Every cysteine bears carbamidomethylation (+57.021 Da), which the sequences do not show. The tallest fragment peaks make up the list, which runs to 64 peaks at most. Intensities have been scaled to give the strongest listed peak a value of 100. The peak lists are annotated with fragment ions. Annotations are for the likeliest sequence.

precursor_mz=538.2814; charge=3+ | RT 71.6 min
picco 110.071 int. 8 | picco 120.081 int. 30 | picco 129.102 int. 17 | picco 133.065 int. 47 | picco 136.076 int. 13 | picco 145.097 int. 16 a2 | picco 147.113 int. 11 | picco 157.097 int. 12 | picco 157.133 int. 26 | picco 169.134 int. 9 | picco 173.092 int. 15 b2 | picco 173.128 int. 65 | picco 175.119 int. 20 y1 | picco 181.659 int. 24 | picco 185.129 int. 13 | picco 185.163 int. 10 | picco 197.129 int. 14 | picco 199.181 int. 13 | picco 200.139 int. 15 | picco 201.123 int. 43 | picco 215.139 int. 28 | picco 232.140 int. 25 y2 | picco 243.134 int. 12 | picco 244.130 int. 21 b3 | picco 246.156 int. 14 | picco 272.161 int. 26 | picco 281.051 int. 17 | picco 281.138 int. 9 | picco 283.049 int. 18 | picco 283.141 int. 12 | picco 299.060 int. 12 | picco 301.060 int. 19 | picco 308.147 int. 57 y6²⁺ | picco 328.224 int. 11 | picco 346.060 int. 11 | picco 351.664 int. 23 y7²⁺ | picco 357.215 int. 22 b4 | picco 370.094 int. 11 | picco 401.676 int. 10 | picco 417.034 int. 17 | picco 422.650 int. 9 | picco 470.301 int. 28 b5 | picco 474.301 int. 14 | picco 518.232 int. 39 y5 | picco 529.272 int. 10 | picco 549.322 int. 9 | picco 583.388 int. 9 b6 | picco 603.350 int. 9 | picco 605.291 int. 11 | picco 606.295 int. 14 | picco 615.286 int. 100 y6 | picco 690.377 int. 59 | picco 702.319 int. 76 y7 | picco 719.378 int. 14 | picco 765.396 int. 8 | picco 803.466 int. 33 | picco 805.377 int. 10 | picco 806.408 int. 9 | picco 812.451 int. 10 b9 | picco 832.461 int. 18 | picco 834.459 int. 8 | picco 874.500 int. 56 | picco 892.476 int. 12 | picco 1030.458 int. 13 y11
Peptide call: TAAILIGDGVSPGNDGR
Confidence: 99%
PTMs: none | Theoretical neutral mass: 1611.8216 Da | Bond coverage: 11 of 16 | Protein: Alanine--tRNA ligase (alaS, P9WFW7) | Position in protein: 288-304 | Taxon: Mycobacterium tuberculosis | Residues the ladder does not order: T1-A2, G7-G9, G13-D15
Likely interfering peptide: SLALSEVTVR, charge 2, m/z 537.81; its peaks: b2 201.12, b3 272.16, y4 474.30, y5 603.35, y6 690.38, y7 803.47, y8 874.50

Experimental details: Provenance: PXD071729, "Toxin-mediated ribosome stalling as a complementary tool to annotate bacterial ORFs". Source organism: Mycobacterium tuberculosis H37Rv. Proteolysis was carried out with trypsin. Data acquired on Orbitrap Eclipse.